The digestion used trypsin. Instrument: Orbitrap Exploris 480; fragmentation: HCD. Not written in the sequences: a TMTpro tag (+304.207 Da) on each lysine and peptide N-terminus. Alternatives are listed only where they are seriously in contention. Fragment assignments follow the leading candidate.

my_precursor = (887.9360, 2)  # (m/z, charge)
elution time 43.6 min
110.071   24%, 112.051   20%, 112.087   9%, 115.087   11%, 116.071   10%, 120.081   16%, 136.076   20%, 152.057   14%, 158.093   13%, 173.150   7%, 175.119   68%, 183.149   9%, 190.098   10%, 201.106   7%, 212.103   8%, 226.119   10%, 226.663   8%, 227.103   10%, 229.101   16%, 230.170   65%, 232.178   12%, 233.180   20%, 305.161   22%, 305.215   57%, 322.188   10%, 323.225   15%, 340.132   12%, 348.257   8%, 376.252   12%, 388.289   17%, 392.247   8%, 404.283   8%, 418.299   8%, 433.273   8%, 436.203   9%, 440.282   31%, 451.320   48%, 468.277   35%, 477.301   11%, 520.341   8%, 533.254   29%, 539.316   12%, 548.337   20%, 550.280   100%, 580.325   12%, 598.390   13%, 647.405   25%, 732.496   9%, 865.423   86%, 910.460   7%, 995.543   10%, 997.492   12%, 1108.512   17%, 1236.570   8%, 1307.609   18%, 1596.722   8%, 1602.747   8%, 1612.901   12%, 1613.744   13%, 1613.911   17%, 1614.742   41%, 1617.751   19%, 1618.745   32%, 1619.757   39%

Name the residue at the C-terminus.
R, that is, arginine.

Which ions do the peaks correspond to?
112.087,immonium R-NH3
120.081,immonium F
136.076,immonium Y
158.093,y1-NH3
175.119,y1
201.106,int. PM-CO
227.103,int. EP
229.101,int. PM
305.161,y2-NH3
305.215,tag ion
322.188,y2
436.203,y3-NH3
440.282,a1
468.277,b1
533.254,y4-NH3
539.316,b2
550.280,y4
865.423,y7
910.460,b6
997.492,b7
1108.512,y10
1236.570,y11
1307.609,y12

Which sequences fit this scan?
* YAQGADSVEPMFR, 0.99

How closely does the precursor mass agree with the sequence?
The mass error is -6.0 ppm, as the calculated m/z is 887.9413.

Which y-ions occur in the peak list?
y1, y2, y4, y7, y10, y11 and y12.

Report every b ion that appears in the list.
b1, b2, b6 and b7.

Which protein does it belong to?
Protein argonaute-2 (AGO2, Q9UKV8), residues 494 to 506; it is shared, with other genes numbering 2.